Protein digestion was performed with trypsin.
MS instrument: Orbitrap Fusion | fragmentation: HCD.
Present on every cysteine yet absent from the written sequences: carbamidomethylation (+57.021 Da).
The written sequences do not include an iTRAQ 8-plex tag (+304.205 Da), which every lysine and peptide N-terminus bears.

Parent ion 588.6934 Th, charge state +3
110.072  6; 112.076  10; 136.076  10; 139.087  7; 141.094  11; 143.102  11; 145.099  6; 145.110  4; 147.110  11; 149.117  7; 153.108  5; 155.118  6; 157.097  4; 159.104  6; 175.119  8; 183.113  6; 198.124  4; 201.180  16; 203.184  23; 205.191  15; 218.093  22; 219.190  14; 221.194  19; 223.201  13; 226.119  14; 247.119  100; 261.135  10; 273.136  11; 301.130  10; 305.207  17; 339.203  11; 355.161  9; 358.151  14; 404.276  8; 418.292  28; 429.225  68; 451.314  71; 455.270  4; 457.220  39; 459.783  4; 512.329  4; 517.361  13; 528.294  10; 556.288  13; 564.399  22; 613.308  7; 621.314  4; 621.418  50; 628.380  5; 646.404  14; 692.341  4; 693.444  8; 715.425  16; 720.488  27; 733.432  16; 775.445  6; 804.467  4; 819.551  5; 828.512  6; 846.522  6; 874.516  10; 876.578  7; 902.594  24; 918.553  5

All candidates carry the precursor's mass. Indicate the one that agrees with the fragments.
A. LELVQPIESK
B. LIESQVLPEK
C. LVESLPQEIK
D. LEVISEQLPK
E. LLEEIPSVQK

The peptide is LVESLPQEIK (C). A count of matched b and y ions gives 2 for A, 2 for B, 10 for C, 6 for D and 2 for E.

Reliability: 99%
Identified fragments: 339.203: internal LPQ, 355.161: internal PQE, 418.292: b1, 451.314: y1, 459.783: y5(2+), 517.361: b2, 564.399: y2, 646.404: b3, 693.444: y3, 715.425: b4-18, 733.432: b4, 804.467: y4-17, 828.512: b5-18, 846.522: b5, 918.553: y5